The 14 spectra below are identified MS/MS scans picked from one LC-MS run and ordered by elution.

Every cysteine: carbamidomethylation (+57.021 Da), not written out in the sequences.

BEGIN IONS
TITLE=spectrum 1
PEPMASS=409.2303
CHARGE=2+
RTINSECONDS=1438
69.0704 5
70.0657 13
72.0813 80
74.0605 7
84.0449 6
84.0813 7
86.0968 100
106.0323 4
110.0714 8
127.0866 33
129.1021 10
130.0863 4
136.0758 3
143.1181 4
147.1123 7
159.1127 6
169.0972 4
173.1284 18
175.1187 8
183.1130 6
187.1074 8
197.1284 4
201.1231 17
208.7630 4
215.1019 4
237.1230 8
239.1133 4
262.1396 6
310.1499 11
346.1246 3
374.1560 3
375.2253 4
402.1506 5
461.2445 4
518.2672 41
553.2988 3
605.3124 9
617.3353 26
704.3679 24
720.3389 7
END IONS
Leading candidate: ISVGGQTR
Certainty: firm, 99%
Formula: C33H60N12O12
Peaks accounted for:
ion	m/z
immonium V	72.0813
immonium T	74.0605
immonium Q-NH3	84.0449
immonium L/I	86.0968
internal SV-CO	159.1127
internal SV-H2O	169.0972
a2	173.1284
y1	175.1187
b2-H2O	183.1130
internal SV	187.1074
b2	201.1231
y4	461.2445
y5	518.2672
y6	617.3353
y7	704.3679

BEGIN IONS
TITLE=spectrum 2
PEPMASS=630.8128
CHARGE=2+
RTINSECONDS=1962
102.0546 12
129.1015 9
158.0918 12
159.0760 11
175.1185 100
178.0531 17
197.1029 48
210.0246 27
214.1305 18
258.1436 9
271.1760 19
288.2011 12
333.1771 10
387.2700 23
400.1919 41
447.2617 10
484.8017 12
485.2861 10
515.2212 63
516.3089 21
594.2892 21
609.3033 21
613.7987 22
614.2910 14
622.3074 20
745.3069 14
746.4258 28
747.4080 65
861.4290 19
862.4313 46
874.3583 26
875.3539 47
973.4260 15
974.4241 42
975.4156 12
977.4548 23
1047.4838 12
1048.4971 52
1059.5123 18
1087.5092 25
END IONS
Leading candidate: GRADDTEEVIR
Certainty: firm, 99%
Formula: C50H85N17O21
Peaks accounted for:
ion	m/z
immonium E	102.0546
y1-NH3	158.0918
y1	175.1185
b2-NH3	197.1029
b2	214.1305
y2-NH3	271.1760
y2	288.2011
y3	387.2700
b4	400.1919
b5	515.2212
y4	516.3089
precursor-NH3++	622.3074
b7	745.3069
y7	861.4290
b8	874.3583
b9	973.4260
y9	1047.4838

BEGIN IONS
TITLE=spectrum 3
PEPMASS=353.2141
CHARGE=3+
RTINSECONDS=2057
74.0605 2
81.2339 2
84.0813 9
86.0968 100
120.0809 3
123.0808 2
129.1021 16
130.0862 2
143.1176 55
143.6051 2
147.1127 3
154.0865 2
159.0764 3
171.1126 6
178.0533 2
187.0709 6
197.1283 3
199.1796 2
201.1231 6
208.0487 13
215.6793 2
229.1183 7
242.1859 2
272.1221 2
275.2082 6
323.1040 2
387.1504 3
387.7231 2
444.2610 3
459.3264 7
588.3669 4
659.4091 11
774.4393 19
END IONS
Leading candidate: GLIDAEALKK
Certainty: firm, 99%
Formula: C47H84N12O15
Peaks accounted for:
ion	m/z
y1++	74.0605
immonium K-NH3	84.0813
immonium L/I	86.0968
y1-H2O	129.1021
y1-NH3	130.0862
a2	143.1176
y1	147.1127
internal DA-CO	159.0764
b2	171.1126
internal DA	187.0709
internal ID-CO	201.1231
internal ID	229.1183
internal LK	242.1859
internal AEA	272.1221
y2	275.2082
internal DAEA	387.1504
y7++	387.7231
y8++	444.2610
y4	459.3264
y5	588.3669
y6	659.4091
y7	774.4393

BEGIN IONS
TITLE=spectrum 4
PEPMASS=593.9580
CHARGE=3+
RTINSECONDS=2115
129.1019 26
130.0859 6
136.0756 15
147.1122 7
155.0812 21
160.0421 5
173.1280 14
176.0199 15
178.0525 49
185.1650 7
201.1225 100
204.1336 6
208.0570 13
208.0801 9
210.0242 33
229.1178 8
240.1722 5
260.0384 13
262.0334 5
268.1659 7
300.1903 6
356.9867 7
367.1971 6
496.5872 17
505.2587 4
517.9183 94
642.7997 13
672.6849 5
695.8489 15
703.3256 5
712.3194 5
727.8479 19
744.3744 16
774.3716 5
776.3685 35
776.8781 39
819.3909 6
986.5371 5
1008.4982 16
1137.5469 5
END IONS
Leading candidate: DIPGIM[Oxidation]EGTTRPEYGK
Certainty: firm, 99%
Formula: C76H122N20O27S
Peaks accounted for:
ion	m/z
y1-H2O	129.1019
y1-NH3	130.0859
immonium Y	136.0756
y1	147.1122
a2	201.1225
y2	204.1336
b2	229.1178
internal IPG	268.1659
y3	367.1971
y14+++	517.9183
y11++	642.7997
y13-CH4SO++	695.8489
y13++	727.8479
y14-CH4SO++	744.3744
y14++	776.3685
y9	1008.4982
y10	1137.5469

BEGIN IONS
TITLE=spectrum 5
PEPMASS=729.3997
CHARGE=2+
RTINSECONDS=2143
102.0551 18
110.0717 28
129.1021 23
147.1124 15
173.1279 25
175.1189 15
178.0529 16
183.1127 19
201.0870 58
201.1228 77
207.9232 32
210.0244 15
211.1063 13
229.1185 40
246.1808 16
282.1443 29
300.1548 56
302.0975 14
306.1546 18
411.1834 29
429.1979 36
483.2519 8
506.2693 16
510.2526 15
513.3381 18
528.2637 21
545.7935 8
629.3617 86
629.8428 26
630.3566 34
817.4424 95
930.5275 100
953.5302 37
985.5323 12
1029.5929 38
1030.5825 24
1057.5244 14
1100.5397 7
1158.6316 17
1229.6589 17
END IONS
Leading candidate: EVAEVLSTPQGTVK
Certainty: firm, 99%
Formula: C63H108N16O23
Peaks accounted for:
ion	m/z
a1	102.0551
y1-H2O	129.1021
y1	147.1124
internal AE	201.0870
a2	201.1228
b2-H2O	211.1063
b2	229.1185
y2	246.1808
b3-H2O	282.1443
b3	300.1548
b4-H2O	411.1834
b4	429.1979
internal PQGTV	483.2519
b5-H2O	510.2526
b5	528.2637
y6	629.3617
y8	817.4424
y9	930.5275
y10	1029.5929
y11	1158.6316
y12	1229.6589

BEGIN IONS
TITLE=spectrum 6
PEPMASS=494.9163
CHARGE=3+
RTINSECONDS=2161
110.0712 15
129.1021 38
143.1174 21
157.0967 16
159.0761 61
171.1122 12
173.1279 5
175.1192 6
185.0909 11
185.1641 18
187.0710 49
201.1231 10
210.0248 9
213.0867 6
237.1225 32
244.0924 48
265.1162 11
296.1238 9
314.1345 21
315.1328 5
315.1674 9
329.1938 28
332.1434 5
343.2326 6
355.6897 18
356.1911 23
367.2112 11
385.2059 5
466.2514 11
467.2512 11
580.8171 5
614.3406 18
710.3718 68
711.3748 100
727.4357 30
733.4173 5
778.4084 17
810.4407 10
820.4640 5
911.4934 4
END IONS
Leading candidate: DAGVETTVPFHPGR
Certainty: good, 90%
Formula: C65H99N19O21
Peaks accounted for:
ion	m/z
immonium H	110.0712
a2	159.0761
y1	175.1192
b2	187.0710
b3	244.0924
internal ETT-H2O	314.1345
y3	329.1938
internal ETT	332.1434
y6++	355.6897
y4	466.2514
y6	710.3718

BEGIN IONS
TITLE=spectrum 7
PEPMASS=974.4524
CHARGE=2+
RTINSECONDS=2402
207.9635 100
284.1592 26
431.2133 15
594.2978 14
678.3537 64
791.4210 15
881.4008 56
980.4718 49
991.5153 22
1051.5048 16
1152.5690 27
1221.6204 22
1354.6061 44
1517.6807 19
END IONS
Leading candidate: STIEYSDTAVSEAAQGYR
Certainty: good, 90%
Formula: C82H126N22O33
Peaks accounted for:
ion	m/z
b3-H2O	284.1592
b4	431.2133
y5	594.2978
y8	881.4008
y9	980.4718
y10	1051.5048
y11	1152.5690
b13	1354.6061
y14	1517.6807

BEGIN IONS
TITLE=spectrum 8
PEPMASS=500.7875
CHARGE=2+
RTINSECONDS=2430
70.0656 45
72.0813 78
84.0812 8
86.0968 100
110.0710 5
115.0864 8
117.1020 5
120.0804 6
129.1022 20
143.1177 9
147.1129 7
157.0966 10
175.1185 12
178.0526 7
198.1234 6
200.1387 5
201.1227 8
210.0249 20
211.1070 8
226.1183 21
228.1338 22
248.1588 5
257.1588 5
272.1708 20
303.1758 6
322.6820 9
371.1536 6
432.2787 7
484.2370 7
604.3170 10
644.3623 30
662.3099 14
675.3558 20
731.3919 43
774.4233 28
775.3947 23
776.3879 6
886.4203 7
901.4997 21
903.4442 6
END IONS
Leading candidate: VGISPDAITK
Certainty: firm, 99%
Formula: C44H77N11O15
Peaks accounted for:
ion	m/z
immonium P	70.0656
immonium V	72.0813
immonium K-NH3	84.0812
immonium L/I	86.0968
a2	129.1022
y1	147.1129
b2	157.0966
internal IS	201.1227
y2	248.1588
y6++	322.6820
internal SPDA	371.1536
y4	432.2787
y6	644.3623
y7	731.3919
y9	901.4997

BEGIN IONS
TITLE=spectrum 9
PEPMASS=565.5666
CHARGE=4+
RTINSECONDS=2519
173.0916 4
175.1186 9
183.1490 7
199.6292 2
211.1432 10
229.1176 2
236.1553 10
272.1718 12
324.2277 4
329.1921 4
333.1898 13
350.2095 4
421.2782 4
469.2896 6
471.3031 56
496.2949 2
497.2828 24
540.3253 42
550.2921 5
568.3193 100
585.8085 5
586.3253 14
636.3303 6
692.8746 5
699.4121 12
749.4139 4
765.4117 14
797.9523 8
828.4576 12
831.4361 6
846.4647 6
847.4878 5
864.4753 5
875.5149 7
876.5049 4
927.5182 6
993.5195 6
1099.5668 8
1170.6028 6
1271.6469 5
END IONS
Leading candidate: RATPAAPPLLTAGDVELDPAKR
Certainty: firm, 99%
Formula: C99H167N29O31
Peaks accounted for:
ion	m/z
internal AT	173.0916
y1	175.1186
internal PL-CO	183.1490
internal PL	211.1432
internal VE	229.1176
y4++	236.1553
internal PLL	324.2277
b3	329.1921
b7++	333.1898
y6++	350.2095
internal PPLL	421.2782
a5	469.2896
y4	471.3031
b5	497.2828
a6	540.3253
y10++	550.2921
b6	568.3193
y11++	585.8085
y5	586.3253
y12++	636.3303
y13++	692.8746
y6	699.4121
y14++	749.4139
y15++	797.9523
y7	828.4576
y16++	846.4647
b9	875.5149
y8	927.5182
y10	1099.5668
y11	1170.6028
y12	1271.6469

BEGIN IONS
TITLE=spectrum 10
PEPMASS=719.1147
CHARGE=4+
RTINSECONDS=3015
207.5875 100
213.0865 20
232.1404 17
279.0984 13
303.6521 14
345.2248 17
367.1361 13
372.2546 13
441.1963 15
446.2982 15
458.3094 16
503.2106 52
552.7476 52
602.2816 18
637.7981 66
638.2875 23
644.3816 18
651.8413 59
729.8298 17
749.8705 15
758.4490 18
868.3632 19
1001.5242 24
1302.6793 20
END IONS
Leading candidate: HGGDPADAFHVVAPSLPGFGWSDKPALK
Certainty: good, 90%
Formula: C133H193N35O37
Peaks accounted for:
ion	m/z
internal DP	213.0865
b4	367.1361
b10++	503.2106
b11++	552.7476
b12++	602.2816
b13++	637.7981
y12++	651.8413
b15++	729.8298
y7	758.4490
b9	868.3632
y9	1001.5242
y12	1302.6793

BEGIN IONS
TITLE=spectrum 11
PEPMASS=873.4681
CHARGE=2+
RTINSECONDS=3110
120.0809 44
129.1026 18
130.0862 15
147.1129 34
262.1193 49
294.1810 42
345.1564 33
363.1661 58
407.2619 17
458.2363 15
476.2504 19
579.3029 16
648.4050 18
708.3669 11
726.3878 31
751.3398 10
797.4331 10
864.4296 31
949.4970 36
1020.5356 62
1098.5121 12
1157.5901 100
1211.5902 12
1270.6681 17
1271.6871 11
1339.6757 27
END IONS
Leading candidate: FNTLLHAADDLQLFK
Certainty: firm, 99%
Formula: C81H124N20O23
Peaks accounted for:
ion	m/z
immonium F	120.0809
y1-H2O	129.1026
y1-NH3	130.0862
y1	147.1129
b2	262.1193
y2	294.1810
b3-H2O	345.1564
b3	363.1661
y3	407.2619
b4-H2O	458.2363
b4	476.2504
y10++	579.3029
y5	648.4050
b6	726.3878
b7	797.4331
y8	949.4970
y9	1020.5356
b10	1098.5121
y10	1157.5901
b11	1211.5902
y11	1270.6681
b12	1339.6757

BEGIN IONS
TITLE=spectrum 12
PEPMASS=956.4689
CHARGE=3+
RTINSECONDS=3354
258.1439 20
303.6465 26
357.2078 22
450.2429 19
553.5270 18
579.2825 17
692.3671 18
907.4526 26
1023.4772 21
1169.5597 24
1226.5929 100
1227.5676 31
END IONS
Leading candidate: SVAVAPAELEGAFNDGIGFDGSAIEGFAR
Certainty: good, 90%
Formula: C127H191N33O43
Peaks accounted for:
ion	m/z
b3	258.1439
b4	357.2078
y4	450.2429
y5	579.2825
y6	692.3671
y9	907.4526
y11	1169.5597
y12	1226.5929

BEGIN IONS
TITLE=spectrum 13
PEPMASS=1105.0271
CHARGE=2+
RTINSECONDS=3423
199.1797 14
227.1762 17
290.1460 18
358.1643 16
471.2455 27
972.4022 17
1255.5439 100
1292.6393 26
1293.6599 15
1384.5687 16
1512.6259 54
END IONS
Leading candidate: LLLDELGAEPADCLFFDDR
Certainty: good, 90%
Formula: C98H149N23O33S
Peaks accounted for:
ion	m/z
a2	199.1797
b2	227.1762
y2	290.1460
internal LLDE	471.2455
y10	1255.5439
y11	1384.5687
y13	1512.6259

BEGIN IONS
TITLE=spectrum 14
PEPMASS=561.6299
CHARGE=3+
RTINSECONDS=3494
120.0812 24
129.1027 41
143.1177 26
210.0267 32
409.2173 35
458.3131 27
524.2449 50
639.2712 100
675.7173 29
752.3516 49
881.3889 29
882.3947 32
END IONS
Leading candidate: YKIVQGLEIDDFSR
Certainty: good, 90%
Formula: C76H119N19O24
Peaks accounted for:
ion	m/z
immonium F	120.0812
y3	409.2173
y4	524.2449
y5	639.2712
y6	752.3516
y7	881.3889
y7 isotope	882.3947

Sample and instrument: The sample material stems from Amycolatopsis mediterranei S699. Experimental condition: material: cells. Peptides were produced with trypsin as the protease. Instrument of acquisition: Q Exactive.